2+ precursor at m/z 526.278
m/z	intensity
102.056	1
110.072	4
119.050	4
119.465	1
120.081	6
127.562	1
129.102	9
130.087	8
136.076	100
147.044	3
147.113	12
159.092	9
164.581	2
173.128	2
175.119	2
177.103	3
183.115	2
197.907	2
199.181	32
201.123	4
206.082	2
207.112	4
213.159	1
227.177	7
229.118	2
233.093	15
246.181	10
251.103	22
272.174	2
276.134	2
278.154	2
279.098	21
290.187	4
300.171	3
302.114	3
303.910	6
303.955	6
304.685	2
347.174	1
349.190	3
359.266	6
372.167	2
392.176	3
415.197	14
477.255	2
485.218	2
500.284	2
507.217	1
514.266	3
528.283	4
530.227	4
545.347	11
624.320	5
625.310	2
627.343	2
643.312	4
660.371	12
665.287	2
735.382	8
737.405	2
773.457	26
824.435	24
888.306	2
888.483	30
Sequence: YDLDWLVK
Estimated probability: 99%
Close rivals: none found
Modified residues: none
Chemical formula: C51H74N10O14
Monoisotopic mass: 1050.5386 Da
Share of listed intensity explained: 64%
Cleavages seen: 7 of 7
From protein: Trimethyllysine dioxygenase, mitochondrial (Tmlhe, Q91ZE0)
Location: 128-135
Protein's organism: Mus musculus
Peak labels: 147.113 = y1; 246.181 = y2; 359.266 = y3; 545.347 = y4; 660.371 = y5; 773.457 = y6; 888.483 = y7; 279.098 = b2; 129.102 = y1-H2O; 130.087 = y1-NH3; 251.103 = a2; 201.123 = int DL-CO; 213.159 = int LV; 229.118 = int DL; 272.174 = int WL-CO; 300.171 = int WL; 302.114 = int DW; 415.197 = int LDW; 514.266 = int DWLV; 528.283 = int LDWL; 530.227 = int DLDW; 136.076 = imm Y; 159.092 = imm W
Likely interfering peptide: LISLFQAMK (2+, m/z 525.81): 227.177 = b2; 278.154 = y2; 349.190 = y3; 624.320 = y5; 737.405 = y6; 824.435 = y7

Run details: The biological material was derived from Mus musculus. Sample conditions: genotype: wild type; health: healthy. Enzyme used for proteolysis: trypsin. Measured on Q Exactive HF-X (HCD).